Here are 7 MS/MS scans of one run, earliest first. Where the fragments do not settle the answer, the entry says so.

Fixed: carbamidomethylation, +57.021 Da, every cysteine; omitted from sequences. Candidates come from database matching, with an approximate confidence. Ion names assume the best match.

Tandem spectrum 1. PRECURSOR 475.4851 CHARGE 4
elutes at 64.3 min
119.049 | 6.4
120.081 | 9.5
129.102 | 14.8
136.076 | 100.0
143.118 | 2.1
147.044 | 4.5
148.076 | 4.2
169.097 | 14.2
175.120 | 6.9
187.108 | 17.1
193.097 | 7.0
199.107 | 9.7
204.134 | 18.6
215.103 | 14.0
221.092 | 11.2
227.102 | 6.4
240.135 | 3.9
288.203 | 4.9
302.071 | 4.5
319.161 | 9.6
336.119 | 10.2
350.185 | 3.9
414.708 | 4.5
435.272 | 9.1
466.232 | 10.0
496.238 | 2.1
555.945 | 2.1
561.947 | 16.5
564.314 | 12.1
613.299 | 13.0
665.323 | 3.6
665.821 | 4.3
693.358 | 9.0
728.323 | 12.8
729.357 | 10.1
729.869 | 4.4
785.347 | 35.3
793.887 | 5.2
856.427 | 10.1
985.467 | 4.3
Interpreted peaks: 175.120 is y1 +R, 288.203 is y2 +L, 435.272 is y3 +F, 564.314 is y4 +E, 693.358 is y5 +E, 856.427 is y6 +Y, 985.467 is y7 +E, 665.323 is y10^2+ +TDK, 793.887 is y12^2+ +EK, 561.947 is y13^3+ +P, 215.103 is b2 +VD, 187.108 is a2, 199.107 is int PE-28, 227.102 is int PE, 120.081 is F immonium, 136.076 is Y immonium, 665.821 is y10^2+ M+1
Possible sequences:
#1 VDPEKTDKEYEEFLR via the M+1 peak - firm, 99%
Chemical formula: C84H128N20O30; Explained intensity: 54%; Residues the ladder does not order: V1-D2, E4-K5, T6-K8

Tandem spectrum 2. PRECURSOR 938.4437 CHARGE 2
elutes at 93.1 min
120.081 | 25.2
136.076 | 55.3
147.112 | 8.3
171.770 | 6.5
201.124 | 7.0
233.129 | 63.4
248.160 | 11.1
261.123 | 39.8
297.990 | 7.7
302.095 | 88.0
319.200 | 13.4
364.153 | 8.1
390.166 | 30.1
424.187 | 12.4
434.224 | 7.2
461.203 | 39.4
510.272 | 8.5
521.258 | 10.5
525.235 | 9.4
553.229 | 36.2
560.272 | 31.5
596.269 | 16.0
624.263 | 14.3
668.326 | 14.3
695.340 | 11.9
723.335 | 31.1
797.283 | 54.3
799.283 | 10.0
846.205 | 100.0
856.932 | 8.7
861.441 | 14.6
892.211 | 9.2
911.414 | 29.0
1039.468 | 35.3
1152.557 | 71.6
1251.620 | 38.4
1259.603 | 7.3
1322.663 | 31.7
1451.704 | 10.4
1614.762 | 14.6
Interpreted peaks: 147.112 is y1 +K, 248.160 is y2 +T, 319.200 is y3 +A, 434.224 is y4 +D, 521.258 is y5 +S, 668.326 is y6 +F, 911.414 is y8 +NE, 1039.468 is y9 +Q, 1152.557 is y10 +L, 1251.620 is y11 +V, 1322.663 is y12 +A, 1451.704 is y13 +E, 1614.762 is y14 +Y, 261.123 is b2 +YP, 424.187 is b3 +Y, 553.229 is b4 +E, 624.263 is b5 +A, 723.335 is b6 +V, 233.129 is a2, 525.235 is a4, 596.269 is a5, 695.340 is a6, 364.153 is int YEA, 390.166 is int PYE, 461.203 is int PYEA, 560.272 is int PYEAV, 120.081 is F immonium, 136.076 is Y immonium
Possible sequences:
#1 YPYEAVLQNEFSDATK via the M+1 peak - firm, 99%
Chemical formula: C85H123N19O29; Explained intensity: 69%; Residues the ladder does not order: Y1-P2, N9-E10

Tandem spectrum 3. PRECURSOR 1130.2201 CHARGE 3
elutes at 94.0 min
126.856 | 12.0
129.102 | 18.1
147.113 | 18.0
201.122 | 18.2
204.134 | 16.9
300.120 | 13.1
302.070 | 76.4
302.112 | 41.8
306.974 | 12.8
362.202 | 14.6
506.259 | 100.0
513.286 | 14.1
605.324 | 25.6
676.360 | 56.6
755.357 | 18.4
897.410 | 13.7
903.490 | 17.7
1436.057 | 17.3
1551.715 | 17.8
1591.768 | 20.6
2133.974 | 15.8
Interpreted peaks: 147.113 is y1 +K, 204.134 is y2 +G, 362.202 is y4 +SA, 506.259 is y6 +GS, 605.324 is y7 +V, 676.360 is y8 +A, 903.490 is y10 +QV, 129.102 is y1-18, 201.122 is int VT
Possible sequences:
#1 INAVTHGGDAAAEVTAIEFDDSEGLQVAVGSSAGK via the M+2 peak - tentative, 55%

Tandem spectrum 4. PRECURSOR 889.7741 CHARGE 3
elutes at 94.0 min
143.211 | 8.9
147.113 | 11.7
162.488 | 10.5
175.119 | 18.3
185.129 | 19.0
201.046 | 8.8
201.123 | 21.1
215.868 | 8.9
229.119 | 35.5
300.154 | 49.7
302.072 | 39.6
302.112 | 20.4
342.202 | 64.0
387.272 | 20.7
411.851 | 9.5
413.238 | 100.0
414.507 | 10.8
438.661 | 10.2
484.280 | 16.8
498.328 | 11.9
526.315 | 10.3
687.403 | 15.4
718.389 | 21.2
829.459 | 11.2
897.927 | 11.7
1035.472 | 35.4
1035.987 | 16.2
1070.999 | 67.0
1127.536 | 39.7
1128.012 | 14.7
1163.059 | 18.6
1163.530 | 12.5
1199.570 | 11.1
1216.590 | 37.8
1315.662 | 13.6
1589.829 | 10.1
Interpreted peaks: 175.119 is y1 +R, 387.272 is y3 +LV, 829.459 is y7, 1216.590 is y11, 1315.662 is y12 +V, 897.927 is y17^2+, 1035.472 is y19^2+ +CD, 1070.999 is y20^2+ +A, 1127.536 is y21^2+ +L, 1163.059 is y22^2+ +A, 229.119 is b2 +ID, 342.202 is b3 +I, 413.238 is b4 +A, 526.315 is b5 +L, 484.280 is y4-18, 1199.570 is y11-17, 201.123 is a2, 498.328 is a5, 185.129 is int IA, 300.154 is int DIA
Possible sequences:
#1 IDIALACDADGVHVGQSDMPVDLVR via the M+1 peak - good, 90%
Chemical formula: C112H184N32O39S2; Explained intensity: 73%; Residues the ladder does not order: I1-D2, C7-D8, A9-H13, G15-D18, M19-D22, L23-V24

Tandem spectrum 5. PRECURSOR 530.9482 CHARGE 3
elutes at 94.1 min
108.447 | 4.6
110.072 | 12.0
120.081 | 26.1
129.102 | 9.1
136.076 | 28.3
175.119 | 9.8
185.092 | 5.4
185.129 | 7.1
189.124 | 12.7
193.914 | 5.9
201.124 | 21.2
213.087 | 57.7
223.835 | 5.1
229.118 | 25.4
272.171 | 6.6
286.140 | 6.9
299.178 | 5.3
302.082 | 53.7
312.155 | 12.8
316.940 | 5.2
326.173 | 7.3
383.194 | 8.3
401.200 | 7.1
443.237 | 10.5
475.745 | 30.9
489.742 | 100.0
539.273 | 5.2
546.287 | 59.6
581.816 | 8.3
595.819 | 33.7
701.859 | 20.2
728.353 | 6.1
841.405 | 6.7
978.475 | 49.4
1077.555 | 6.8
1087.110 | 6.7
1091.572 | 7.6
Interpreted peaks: 189.124 is y2 +LG, 401.200 is y4 +PD, 229.118 is b2 +ID, 841.405 is b8, 978.475 is b9 +H, 489.742 is b9^2+, 1091.572 is b10 +I, 546.287 is b10^2+, 595.819 is b11^2+ +V, 701.859 is b13^2+ +PD, 286.140 is y3-18, 383.194 is y4-18, 201.124 is a2, 185.092 is int PD-28, 213.087 is int PD, 312.155 is int VPD, 326.173 is int PDL, 110.072 is H immonium, 120.081 is F immonium
Possible sequences:
#1 IDLSAHGFHIVPDLG - good, 85%
Chemical formula: C73H111N19O21; Explained intensity: 69%; Specificity: one end was not made by the enzyme; Residues the ladder does not order: I1-D2, L3-F8, P12-D13, L14-G15

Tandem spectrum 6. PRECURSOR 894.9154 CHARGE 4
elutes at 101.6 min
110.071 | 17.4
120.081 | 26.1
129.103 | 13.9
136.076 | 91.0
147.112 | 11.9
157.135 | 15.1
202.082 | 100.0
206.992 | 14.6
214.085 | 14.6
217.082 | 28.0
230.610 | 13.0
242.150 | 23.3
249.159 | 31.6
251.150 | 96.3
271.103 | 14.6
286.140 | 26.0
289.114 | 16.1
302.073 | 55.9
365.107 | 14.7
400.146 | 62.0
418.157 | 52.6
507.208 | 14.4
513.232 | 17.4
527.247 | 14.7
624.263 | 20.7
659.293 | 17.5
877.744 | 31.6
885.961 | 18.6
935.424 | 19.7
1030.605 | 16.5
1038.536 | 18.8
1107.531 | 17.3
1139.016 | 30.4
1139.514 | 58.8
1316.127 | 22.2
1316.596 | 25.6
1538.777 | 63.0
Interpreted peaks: 147.112 is y1 +K, 1139.016 is y19^2+, 877.744 is y23^3+, 202.082 is b2 +SN, 289.114 is b3 +S, 418.157 is b4 +E, 659.293 is b7 +LGA, 129.103 is y1-18, 271.103 is b3-18, 400.146 is b4-18, 513.232 is b5-18, 217.082 is int SE, 242.150 is int LQ, 286.140 is int IGD, 110.071 is H immonium, 120.081 is F immonium, 136.076 is Y immonium, 1139.514 is y19^2+ M+1
Possible sequences:
#1 SNSELGAIGDPSAVGPMHDQMHNLQM[Oxidation]LEAAFYK via the M+2 peak - tentative, 40%
#2 SNSELGAIGDPSAVGPMHDQM[Oxidation]HNLQMLEAAFYK via the M+2 peak - speculative, 5%
#3 SNSELGAIGDPSAVGPM[Oxidation]HDQMHNLQMLEAAFYK via the M+2 peak - speculative, 5%
The peaks do not settle the modification site.

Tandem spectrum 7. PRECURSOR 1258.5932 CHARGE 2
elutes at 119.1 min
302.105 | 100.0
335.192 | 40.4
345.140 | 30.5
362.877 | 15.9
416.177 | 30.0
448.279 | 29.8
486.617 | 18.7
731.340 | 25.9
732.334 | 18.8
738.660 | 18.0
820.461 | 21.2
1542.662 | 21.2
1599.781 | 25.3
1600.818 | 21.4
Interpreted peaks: 335.192 is y3 +STK, 448.279 is y4 +L, 1599.781 is y14, 345.140 is b3 +TNE, 416.177 is b4 +A
Possible sequences:
#1 TNEAEN[Deamidated]GSIAEAM[Oxidation]EYLTNILSTK - tentative, 45%
#2 TNEAENGSIAEAM[Oxidation]EYLTNILSTK via the M+1 peak - speculative, 15%
The extra dalton could be deamidation or an isotope peak.

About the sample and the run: Sample: Arabidopsis thaliana. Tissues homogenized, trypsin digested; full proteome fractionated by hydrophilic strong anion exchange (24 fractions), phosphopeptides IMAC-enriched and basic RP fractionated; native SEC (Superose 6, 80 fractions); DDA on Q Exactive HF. The sample: strain: Columbia-0; genotype: wild type. The proteins had been digested by trypsin. Setup: Q Exactive HF, HCD.